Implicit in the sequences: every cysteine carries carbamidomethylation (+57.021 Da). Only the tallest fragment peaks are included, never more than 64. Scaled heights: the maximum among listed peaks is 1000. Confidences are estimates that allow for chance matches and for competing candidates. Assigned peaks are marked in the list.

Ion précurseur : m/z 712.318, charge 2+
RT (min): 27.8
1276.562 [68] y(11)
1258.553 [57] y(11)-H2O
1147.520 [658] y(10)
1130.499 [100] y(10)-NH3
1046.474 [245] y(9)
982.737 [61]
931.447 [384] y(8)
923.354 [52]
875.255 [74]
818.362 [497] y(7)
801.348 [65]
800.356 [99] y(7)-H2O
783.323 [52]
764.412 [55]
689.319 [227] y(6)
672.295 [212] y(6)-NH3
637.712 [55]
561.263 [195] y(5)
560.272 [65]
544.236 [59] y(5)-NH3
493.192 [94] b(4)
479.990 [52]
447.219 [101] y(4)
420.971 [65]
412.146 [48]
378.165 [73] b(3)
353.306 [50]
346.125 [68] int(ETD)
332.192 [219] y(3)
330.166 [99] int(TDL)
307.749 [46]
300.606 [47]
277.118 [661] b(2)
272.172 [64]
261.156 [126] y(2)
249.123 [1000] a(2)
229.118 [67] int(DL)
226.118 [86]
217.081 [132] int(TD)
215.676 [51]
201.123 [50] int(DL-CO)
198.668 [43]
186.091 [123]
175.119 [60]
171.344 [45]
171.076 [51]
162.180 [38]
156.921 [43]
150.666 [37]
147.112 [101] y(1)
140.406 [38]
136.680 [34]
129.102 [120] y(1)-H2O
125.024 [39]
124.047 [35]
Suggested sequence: FETDLEQNDANK
Reliability: 0.99
Calculated monoisotopic mass: 1422.6263 Da
Intensity explained: 78%
Protein: Hypothetical lipoprotein (Fjoh_2407, A5FH93)
Neutral mass: 1422.621 Da

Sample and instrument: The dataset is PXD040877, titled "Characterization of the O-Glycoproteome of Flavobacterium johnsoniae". Sample organism: Flavobacterium johnsoniae UW101. Conditions of this sample: strain: UW101; extract: SDS-PAGE gel bands, trypsin digest. For digestion, trypsin was used. The data come from Orbitrap Fusion Lumos.